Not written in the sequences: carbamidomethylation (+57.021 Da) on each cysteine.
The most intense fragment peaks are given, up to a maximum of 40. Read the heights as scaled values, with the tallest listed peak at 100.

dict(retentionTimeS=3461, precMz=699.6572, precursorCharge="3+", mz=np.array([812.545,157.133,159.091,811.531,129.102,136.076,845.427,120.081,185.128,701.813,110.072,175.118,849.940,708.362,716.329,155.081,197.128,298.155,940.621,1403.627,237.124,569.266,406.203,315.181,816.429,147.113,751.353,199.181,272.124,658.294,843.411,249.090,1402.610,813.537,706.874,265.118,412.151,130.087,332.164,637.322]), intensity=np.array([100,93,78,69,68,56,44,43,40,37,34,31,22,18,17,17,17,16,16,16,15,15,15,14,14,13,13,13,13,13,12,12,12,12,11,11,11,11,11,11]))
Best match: AIM[+15.9949]TYVSCYYHAFAGAQK
Confidence: fairly confident
Chemical formula: C95H137N23O27S2 | Explained intensity: 42% | Backbone bonds with an ion: 6 of 17 | Organism: Homo sapiens | Measured neutral mass: 2095.950 Da | Order taken from the database: A1-I2, T4-Y5, C8-Q17
Fragment ions: 110.072 [imm. H], 120.081 [imm. F], 129.102 [y1-H2O], 130.087 [y1-NH3], 136.076 [imm. Y], 147.113 [y1], 157.133 [a2], 185.128 [b2], 332.164 [b3], 412.151 [int(M[+15.9949]TY)], 658.294 [y11²⁺], 701.813 [y12²⁺], 751.353 [y13²⁺], 1402.610 [y12]

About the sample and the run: Sampled organism(s): Homo sapiens. Conditions of this sample: run type: fraction series; material: kidney cortex biopsy, pooled; fraction: gel slice 08. The proteins were cleaved with trypsin. Mass spectrometer used: Q Exactive HF.